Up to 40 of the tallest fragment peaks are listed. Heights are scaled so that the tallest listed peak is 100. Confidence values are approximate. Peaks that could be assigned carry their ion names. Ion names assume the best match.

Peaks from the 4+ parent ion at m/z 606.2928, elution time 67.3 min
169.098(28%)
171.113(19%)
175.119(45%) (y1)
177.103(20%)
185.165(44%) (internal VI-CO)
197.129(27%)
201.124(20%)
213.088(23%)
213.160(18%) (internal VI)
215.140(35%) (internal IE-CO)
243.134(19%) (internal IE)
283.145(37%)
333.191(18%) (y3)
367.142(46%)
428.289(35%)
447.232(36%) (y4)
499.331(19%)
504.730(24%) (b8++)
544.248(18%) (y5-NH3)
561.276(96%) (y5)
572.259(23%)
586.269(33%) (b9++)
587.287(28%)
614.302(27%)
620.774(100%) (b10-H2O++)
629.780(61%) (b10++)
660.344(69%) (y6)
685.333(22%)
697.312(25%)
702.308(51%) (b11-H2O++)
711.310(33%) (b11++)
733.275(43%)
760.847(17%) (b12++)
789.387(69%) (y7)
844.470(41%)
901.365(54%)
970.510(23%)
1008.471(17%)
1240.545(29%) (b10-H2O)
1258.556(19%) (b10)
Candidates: {"FTHLQHEDYSYVIEVNNTGR": 0.99}
PTMs: none
Share of listed intensity explained: 59%
Bonds covered: 11 of 19
Protein match: tyrosinase (A0A8R2R5Q3)
Protein positions: 476-495
Protein's organism: Bombyx mori
Observed mass: 2421.142 Da

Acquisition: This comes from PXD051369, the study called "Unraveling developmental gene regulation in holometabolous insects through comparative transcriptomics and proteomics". The sample comes from Bombyx mori. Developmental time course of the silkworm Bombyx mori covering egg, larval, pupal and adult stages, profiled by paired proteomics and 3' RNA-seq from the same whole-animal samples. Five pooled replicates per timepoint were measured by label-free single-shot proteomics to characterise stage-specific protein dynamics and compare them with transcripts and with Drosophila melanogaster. Conditions of this sample: material: whole animal; time: pupa, day 3 post-pupation; stage: pupa. Proteins were subjected to digestion with trypsin. Which instrument and fragmentation? Orbitrap Exploris 480 and HCD.